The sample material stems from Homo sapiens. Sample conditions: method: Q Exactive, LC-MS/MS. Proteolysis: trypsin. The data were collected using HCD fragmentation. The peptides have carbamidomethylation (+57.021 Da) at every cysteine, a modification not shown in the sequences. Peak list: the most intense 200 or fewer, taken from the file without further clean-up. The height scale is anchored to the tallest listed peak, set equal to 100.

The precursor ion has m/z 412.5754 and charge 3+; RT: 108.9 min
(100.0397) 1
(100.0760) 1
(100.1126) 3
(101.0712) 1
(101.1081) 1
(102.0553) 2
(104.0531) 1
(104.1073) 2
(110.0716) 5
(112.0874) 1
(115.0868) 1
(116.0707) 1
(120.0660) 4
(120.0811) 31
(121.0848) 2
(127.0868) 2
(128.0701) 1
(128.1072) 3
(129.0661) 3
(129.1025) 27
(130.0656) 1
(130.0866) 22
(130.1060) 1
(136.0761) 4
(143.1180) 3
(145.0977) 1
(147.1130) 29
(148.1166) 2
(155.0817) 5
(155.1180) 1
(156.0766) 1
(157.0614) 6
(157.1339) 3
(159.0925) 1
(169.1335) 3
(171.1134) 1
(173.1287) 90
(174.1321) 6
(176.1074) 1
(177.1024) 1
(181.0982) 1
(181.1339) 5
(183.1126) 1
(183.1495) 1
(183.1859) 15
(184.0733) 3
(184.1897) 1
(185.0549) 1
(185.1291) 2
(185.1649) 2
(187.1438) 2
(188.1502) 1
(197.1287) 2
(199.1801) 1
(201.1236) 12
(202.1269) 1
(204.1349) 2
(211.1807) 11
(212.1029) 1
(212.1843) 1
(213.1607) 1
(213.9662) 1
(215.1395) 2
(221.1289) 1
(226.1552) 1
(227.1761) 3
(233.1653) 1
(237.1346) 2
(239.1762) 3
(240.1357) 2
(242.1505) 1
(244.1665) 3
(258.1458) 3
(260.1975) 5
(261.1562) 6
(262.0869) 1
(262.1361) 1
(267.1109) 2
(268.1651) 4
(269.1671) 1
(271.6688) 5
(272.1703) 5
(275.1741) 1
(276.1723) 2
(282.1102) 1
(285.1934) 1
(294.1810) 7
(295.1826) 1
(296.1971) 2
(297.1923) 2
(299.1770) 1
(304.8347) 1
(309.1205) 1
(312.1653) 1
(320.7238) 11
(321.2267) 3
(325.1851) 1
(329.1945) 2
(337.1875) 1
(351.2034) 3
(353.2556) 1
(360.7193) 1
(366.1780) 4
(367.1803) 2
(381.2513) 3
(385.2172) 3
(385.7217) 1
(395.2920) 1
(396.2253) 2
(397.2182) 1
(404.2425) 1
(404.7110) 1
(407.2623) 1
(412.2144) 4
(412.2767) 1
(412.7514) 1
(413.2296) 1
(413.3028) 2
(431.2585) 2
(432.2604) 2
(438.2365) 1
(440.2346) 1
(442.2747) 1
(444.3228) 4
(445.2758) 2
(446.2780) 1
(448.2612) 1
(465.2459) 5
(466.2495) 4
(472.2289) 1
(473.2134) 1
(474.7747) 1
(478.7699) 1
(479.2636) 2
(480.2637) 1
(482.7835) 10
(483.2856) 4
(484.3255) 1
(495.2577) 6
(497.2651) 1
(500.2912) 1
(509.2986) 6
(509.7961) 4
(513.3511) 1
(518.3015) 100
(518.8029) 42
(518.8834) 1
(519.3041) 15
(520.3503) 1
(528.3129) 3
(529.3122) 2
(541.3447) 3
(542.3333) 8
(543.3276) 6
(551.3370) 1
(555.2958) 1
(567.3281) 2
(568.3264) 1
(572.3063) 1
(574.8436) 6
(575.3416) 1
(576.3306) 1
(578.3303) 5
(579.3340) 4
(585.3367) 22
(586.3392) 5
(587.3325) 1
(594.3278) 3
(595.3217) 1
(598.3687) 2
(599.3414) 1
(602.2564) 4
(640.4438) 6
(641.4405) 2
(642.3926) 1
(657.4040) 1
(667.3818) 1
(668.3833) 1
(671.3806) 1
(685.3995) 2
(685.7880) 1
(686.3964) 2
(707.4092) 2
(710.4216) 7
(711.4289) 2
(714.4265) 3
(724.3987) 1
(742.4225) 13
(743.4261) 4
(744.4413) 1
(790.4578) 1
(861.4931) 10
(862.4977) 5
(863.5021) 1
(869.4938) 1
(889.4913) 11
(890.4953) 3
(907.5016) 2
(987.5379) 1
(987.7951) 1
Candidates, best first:
1. SLATRLVGSGFK, 99%
Modifications: none | Molecular formula: C55H94N16O16 | Calculated monoisotopic mass: 1234.7034 Da | Mass error: +0.8 ppm | Share of listed intensity explained: 54% | Bonds covered: 10 of 11 | From protein: Metalloreductase STEAP3 (STEAP3, Q658P3) | Measured neutral mass: 1234.704 Da
Peak identities:
m/z 101.1081: immonium K
m/z 112.0874: immonium R-NH3
m/z 120.0811: immonium F
m/z 121.0848: immonium F M+1
m/z 129.1025: y1-H2O
m/z 130.0866: y1-NH3
m/z 130.1060: y1-H2O M+1
m/z 147.1130: y1
m/z 148.1166: y1 M+1
m/z 157.1339: internal LA-CO
m/z 173.1287: a2
m/z 174.1321: a2 M+1
m/z 176.1074: y3^2+
m/z 183.1126: b2-H2O
m/z 185.1291: internal LA
m/z 185.1649: internal LV-CO
m/z 201.1236: b2
m/z 202.1269: b2 M+1
m/z 213.1607: internal LV
m/z 244.1665: a3
m/z 276.1723: y2-H2O
m/z 294.1810: y2
m/z 295.1826: y2 M+1
m/z 329.1945: internal ATR
m/z 351.2034: y3
m/z 438.2365: y4
m/z 442.2747: internal LATR
m/z 482.7835: y9^2+
m/z 483.2856: y9^2+ M+1
m/z 495.2577: y5
m/z 509.2986: y10-H2O^2+
m/z 509.7961: y10-H2O^2+ M+1
m/z 518.3015: y10^2+
m/z 518.8029: y10^2+ M+1
m/z 519.3041: y10^2+ M+2
m/z 574.8436: y11^2+
m/z 575.3416: y11^2+ M+1
m/z 594.3278: y6
m/z 642.3926: b6
m/z 707.4092: y7